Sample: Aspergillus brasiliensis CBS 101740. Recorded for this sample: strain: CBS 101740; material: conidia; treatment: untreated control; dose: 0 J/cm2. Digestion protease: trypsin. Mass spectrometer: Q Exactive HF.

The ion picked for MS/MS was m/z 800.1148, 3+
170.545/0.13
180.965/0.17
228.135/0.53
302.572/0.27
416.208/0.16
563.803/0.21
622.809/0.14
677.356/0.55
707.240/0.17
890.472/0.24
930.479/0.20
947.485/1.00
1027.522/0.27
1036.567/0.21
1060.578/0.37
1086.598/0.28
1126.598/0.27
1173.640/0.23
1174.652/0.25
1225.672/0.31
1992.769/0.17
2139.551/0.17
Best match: VQVDTQLKDVVILGNVSSEARK
Estimated confidence: 90%
Formula: C103H180N30O35; Monoisotopic mass: 2397.3227 Da; Matched intensity: 74%; Cleavages seen: 9 of 21; Protein match: Malate synthase (ASPBRDRAFT_46355, A0A1L9UBU2); Organism: Aspergillus brasiliensis
Interpreted peaks:
- 677.356: y6
- 890.472: y8 +NV
- 947.485: y9 +G
- 1060.578: y10 +L
- 1173.640: y11 +I
- 1036.567: y19(2+)
- 228.135: b2 +VQ
- 1027.522: b9
- 1126.598: b10 +V
- 563.803: b10(2+)
- 1225.672: b11 +V
- 930.479: y9-NH3
- 1174.652: y11+i